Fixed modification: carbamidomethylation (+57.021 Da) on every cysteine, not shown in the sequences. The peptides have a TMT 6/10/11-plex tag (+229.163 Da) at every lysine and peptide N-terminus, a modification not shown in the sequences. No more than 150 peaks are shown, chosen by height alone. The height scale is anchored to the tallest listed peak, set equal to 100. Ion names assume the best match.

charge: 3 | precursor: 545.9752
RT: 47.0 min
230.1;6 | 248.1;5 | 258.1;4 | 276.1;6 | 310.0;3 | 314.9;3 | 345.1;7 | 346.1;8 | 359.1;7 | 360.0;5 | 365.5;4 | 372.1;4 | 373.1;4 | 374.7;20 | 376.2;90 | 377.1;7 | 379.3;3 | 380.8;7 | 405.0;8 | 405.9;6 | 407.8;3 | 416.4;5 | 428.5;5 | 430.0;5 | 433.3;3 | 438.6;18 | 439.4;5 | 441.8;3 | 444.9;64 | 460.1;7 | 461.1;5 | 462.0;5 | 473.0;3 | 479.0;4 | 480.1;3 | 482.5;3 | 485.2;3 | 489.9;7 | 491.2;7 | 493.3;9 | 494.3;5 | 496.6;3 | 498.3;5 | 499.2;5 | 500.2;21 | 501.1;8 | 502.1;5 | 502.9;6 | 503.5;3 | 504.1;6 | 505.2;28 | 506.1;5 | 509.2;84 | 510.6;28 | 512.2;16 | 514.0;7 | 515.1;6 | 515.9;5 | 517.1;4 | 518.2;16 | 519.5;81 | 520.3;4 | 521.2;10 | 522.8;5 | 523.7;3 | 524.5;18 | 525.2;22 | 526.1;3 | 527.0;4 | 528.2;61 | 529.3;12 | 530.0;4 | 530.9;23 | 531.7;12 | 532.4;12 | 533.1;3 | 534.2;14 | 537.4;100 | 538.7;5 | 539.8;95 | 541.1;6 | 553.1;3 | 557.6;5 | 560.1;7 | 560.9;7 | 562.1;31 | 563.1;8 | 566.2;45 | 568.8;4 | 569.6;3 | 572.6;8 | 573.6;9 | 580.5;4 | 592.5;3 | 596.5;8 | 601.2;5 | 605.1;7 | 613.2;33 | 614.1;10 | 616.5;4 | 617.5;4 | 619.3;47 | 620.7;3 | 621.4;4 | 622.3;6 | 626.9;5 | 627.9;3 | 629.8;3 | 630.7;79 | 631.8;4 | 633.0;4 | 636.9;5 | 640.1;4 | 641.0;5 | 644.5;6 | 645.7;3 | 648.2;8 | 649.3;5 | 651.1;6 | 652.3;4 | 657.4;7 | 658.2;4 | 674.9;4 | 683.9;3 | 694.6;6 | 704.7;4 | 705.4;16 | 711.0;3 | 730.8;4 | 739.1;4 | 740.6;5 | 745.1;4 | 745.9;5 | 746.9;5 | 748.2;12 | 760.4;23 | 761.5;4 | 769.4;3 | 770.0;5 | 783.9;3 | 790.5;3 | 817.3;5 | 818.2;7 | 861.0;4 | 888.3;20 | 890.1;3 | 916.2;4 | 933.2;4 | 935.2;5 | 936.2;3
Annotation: 376.2: y1 +K | 505.2: y2 +E | 562.1: y3 +G | 619.3: y4 +G | 748.2: y5 +E | 374.7: y5++ | 438.6: y6++ +Q | 512.2: y7++ +F | 500.2: b3 +NGV | 613.2: b4 +I | 760.4: b5 +F | 888.3: b6 +Q | 444.9: b6++ | 509.2: b7++ +E | 537.4: b8++ +G | 566.2: b9++ +G | 630.7: b10++ +E | 539.8: prec-H2O+++ | 377.1: y1 13C | 501.1: b3 13C | 506.1: y2 13C | 563.1: y3 13C | 614.1: b4 13C | 761.5: b5 13C
First choice: NGVIFQEGGEK
P(correct): 0.99
Calculated monoisotopic mass: 1634.9034 Da; Precursor mass error: +0.2 ppm; Backbone bonds with an ion: 8 of 10; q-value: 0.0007; Order not shown by the fragments: N1-V3

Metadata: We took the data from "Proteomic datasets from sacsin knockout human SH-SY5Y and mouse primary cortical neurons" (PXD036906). Sample organism: Mus musculus. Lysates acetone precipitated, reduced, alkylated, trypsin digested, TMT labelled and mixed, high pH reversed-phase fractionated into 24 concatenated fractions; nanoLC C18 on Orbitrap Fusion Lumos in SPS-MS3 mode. Enzymatic digestion was performed using trypsin. The data were collected using CID fragmentation. Fragment tolerance: 0.5 m/z.